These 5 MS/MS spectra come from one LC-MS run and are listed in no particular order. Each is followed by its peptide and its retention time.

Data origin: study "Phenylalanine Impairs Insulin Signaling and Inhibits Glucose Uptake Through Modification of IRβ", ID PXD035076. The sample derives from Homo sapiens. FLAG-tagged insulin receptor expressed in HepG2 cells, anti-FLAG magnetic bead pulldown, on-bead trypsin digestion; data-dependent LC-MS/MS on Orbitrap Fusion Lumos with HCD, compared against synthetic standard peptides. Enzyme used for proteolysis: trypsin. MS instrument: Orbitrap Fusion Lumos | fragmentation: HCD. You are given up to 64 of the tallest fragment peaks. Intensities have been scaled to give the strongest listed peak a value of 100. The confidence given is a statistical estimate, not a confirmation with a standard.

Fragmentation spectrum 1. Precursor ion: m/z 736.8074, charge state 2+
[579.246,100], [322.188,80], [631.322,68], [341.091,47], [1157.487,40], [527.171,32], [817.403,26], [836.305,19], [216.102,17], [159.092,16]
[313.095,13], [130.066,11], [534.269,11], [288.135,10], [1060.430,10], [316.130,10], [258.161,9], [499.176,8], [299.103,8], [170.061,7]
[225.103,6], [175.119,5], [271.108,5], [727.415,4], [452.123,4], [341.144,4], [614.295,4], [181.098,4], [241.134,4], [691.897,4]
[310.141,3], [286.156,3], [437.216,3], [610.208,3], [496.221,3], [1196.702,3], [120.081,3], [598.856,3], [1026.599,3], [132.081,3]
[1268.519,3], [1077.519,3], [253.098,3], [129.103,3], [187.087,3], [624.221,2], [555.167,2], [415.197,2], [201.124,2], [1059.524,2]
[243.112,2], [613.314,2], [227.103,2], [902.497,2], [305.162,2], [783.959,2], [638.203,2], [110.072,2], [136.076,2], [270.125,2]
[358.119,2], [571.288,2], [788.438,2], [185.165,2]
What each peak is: {"y1 +R": 175.12, "y2 +F": 322.19, "y3 +D": 437.22, "y4 +P": 534.27, "y5 +P": 631.32, "y6 +W": 817.40, "y7 +Y[Phospho]": 1060.43, "y8 +P": 1157.49, "y8 2+": 579.25, "b2 +WE": 316.13, "y2-NH3": 305.16, "y5-H2O": 613.31, "y5-NH3": 614.30, "y9-H2O": 1268.52, "b4-H2O": 638.20, "a2": 288.14, "int(EP)": 227.10, "int(PPD)": 310.14, "int(PY[Phospho]-CO)": 313.10, "int(PY[Phospho])": 341.09, "int(WPPD)": 496.22, "int(PY[Phospho]W)": 527.17, "int(PY[Phospho]WP)": 624.22, "int(PY[Phospho]WPPD)": 836.31, "immonium F": 120.08, "immonium Y": 136.08, "immonium W": 159.09}
Hits:
  WEPY[Phospho]WPPDFR (confidence 0.99)
Recorded at 56.8 min

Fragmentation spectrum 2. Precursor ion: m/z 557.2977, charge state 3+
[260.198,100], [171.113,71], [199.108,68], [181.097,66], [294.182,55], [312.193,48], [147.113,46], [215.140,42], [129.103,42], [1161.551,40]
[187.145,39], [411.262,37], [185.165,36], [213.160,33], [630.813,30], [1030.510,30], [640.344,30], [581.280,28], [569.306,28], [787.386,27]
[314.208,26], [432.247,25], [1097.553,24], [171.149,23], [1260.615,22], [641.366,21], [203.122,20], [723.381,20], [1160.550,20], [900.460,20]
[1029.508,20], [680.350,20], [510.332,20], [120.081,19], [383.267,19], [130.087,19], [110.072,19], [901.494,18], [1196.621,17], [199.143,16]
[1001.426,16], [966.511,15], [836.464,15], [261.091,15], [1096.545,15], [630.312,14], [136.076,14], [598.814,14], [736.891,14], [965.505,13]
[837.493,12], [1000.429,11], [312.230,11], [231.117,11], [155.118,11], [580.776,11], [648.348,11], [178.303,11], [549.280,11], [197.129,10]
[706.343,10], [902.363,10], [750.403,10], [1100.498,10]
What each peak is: {"y1 +K": 147.11, "y2 +L": 260.20, "y4 +GD": 432.25, "y5 +H": 569.31, "y6 +A": 640.34, "y7 +M[Oxidation]": 787.39, "y8 +L": 900.46, "y9 +E": 1029.51, "y10 +M": 1160.55, "y10 2+": 580.78, "y11 2+ +V": 630.31, "b2 +PT": 199.11, "b3 +L": 312.19, "b4 +V": 411.26, "b5 +V": 510.33, "b6 +M": 641.37, "y1-H2O": 129.10, "y1-NH3": 130.09, "y7-CH4SO": 723.38, "y8-CH4SO": 836.46, "y9-CH4SO": 965.51, "y10-CH4SO": 1096.55, "b2-H2O": 181.10, "b3-H2O": 294.18, "a2": 171.11, "a4": 383.27, "int(VV-CO)": 171.15, "int(LV-CO)": 185.17, "int(TL-CO)": 187.15, "int(TL-H2O)": 197.13, "int(VV)": 199.14, "int(VM-CO)": 203.12, "int(LV)": 213.16, "int(TL)": 215.14, "int(VM)": 231.12, "int(ME)": 261.09, "int(LVV)": 312.23, "int(TLV)": 314.21, "immonium H": 110.07, "y9-CH4SO M+1": 966.51}
Hits:
  PTLVVMELM[Oxidation]AHGDLK (confidence 0.99)
Recorded at 50.1 min

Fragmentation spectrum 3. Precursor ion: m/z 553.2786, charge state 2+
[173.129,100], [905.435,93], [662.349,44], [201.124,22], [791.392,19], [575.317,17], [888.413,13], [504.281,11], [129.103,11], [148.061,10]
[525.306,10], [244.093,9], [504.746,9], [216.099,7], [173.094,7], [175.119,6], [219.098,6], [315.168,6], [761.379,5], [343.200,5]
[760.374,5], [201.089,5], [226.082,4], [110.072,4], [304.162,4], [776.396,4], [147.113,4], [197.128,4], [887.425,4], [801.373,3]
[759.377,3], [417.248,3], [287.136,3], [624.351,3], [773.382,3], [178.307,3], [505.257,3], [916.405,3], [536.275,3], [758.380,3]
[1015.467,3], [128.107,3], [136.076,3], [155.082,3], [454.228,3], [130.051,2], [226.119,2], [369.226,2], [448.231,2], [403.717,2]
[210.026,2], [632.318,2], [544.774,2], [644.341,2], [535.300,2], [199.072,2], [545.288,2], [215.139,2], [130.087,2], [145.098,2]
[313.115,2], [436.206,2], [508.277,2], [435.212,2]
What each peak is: {"y1 +E": 148.06, "y2 +R": 304.16, "y3 +L": 417.25, "y4 +S": 504.28, "y5 +A": 575.32, "y6 +S": 662.35, "y7 +E": 791.39, "y8 +N": 905.44, "b2 +TV": 201.12, "b3 +N": 315.17, "y1-H2O": 130.05, "y2-NH3": 287.14, "y6-H2O": 644.34, "y7-H2O": 773.38, "y8-H2O": 887.43, "y8-NH3": 888.41, "a2": 173.13, "int(NE-CO)": 216.10, "int(NE-H2O)": 226.08, "int(NE)": 244.09}
Hits:
  TVNESASLRE (confidence 0.99)
Recorded at 15.4 min

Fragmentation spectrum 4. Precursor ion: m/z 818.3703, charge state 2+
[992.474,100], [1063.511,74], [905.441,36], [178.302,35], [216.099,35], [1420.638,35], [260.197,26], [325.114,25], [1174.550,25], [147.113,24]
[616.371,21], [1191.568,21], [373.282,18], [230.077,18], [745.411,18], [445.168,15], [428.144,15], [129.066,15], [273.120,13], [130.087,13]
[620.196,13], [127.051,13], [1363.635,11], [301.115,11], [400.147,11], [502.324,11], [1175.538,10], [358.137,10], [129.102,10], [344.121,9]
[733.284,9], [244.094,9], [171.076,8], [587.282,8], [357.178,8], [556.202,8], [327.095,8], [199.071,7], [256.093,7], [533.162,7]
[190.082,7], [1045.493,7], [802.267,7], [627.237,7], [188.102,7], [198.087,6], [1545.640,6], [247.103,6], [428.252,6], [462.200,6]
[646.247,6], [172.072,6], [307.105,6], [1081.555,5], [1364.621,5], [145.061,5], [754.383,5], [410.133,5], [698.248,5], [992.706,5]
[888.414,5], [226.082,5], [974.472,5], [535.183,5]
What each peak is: {"y1 +K": 147.11, "y2 +L": 260.20, "y3 +L": 373.28, "y4 +E": 502.32, "y5 +N": 616.37, "y6 +E": 745.41, "y7 +C[Carbamidomethyl]": 905.44, "y8 +S": 992.47, "y9 +A": 1063.51, "y10 +Q": 1191.57, "y12 +GD[Carbamidomethyl]": 1420.64, "b2 +TN": 216.10, "b3 +G": 273.12, "b4 +D[Carbamidomethyl]": 445.17, "y1-H2O": 129.10, "y1-NH3": 130.09, "y7-NH3": 888.41, "y9-H2O": 1045.49, "y10-NH3": 1174.55, "y10-H2O 2+": 587.28, "b2-H2O": 198.09, "b2-NH3": 199.07, "b3-NH3": 256.09, "b4-NH3": 428.14, "b5-NH3": 556.20, "b6-NH3": 627.24, "a2": 188.10, "int(NG)": 172.07, "int(EN-H2O)": 226.08, "int(GD[Carbamidomethyl])": 230.08, "int(EN)": 244.09, "int(D[Carbamidomethyl]Q)": 301.12, "int(NGD[Carbamidomethyl])": 344.12, "int(NEL)": 357.18, "int(GD[Carbamidomethyl]Q)": 358.14}
Hits:
  TNGD[Carbamidomethyl]QASC[Carbamidomethyl]ENELLK (confidence 0.90)
Recorded at 20.6 min

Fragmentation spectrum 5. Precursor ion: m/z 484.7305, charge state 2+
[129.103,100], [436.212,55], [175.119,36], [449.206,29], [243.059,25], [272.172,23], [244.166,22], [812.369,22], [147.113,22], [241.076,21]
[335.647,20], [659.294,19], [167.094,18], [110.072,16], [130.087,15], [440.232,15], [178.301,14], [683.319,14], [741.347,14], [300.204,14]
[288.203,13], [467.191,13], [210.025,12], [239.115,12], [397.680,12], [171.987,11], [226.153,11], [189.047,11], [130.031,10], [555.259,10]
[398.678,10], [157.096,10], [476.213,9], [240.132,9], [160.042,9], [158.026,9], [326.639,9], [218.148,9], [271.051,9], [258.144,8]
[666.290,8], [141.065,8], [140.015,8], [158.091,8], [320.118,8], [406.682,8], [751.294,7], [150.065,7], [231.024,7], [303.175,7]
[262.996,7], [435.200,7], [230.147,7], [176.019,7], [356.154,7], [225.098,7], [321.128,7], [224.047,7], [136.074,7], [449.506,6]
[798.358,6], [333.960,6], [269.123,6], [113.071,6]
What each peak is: {"y1 +R": 175.12, "y2 +Q": 303.18, "y3 +H": 440.23, "y4 +N[Deamidated]": 555.26, "y5 +Q": 683.32, "y6 +E": 812.37, "y6 2+": 406.68, "b2 +GV": 157.10, "b6": 666.29, "b7 2+ +Q": 397.68, "y1-NH3": 158.09, "a2": 129.10, "a3": 258.14, "precursor-NH3 2+": 476.21, "immonium H": 110.07}
Hits:
  GVEQN[Deamidated]HQR (confidence 0.95)
Recorded at 10.1 min